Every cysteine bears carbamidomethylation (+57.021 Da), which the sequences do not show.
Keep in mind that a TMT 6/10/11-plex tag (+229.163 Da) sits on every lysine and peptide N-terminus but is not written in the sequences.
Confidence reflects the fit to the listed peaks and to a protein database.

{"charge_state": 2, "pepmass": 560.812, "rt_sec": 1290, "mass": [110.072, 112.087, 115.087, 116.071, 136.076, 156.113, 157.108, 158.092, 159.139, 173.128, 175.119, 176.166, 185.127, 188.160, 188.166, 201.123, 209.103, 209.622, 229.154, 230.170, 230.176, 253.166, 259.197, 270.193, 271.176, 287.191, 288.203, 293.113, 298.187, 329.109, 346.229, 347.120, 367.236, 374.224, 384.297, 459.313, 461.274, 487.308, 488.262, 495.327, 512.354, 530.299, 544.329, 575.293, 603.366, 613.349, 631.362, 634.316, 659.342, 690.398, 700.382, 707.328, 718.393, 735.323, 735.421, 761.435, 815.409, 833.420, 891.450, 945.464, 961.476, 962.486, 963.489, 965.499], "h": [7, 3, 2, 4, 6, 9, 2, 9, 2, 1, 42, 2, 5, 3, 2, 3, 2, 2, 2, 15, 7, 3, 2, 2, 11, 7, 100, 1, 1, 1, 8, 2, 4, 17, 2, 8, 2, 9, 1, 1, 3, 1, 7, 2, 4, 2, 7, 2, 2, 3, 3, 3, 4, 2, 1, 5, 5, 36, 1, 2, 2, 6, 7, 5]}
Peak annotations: y1 +R = 175.12; y2 +I = 288.20; y6 = 634.32; b1 +G = 287.19; b2 +S = 374.22; b3 +I = 487.31; b4 +G = 544.33; b5 +S = 631.36; b6 +S = 718.39; b7 +D = 833.42; y1-H2O = 157.11; y1-NH3 = 158.09; y2-H2O = 270.19; y2-NH3 = 271.18; b5-H2O = 613.35; b6-H2O = 700.38; b7-H2O = 815.41; a1 = 259.20; a2 = 346.23; a3 = 459.31; a5 = 603.37; a6 = 690.40; internal SI-CO = 173.13; internal SI = 201.12; internal GSSD = 347.12; imm R-NH3 = 112.09; tag ion = 230.17
Ranked matches:
* GSIGSSDIR: almost certain
Elemental formula: C43[13C]4H82N13[15N]O17 | Share of listed intensity explained: 74% | Neutral mass: 1119.609 Da | Order taken from the database: none

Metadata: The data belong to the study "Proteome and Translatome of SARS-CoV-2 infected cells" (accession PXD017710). Sample: Homo sapiens. Proteolytic enzyme: trypsin. Instrument: Q Exactive HF, HCD.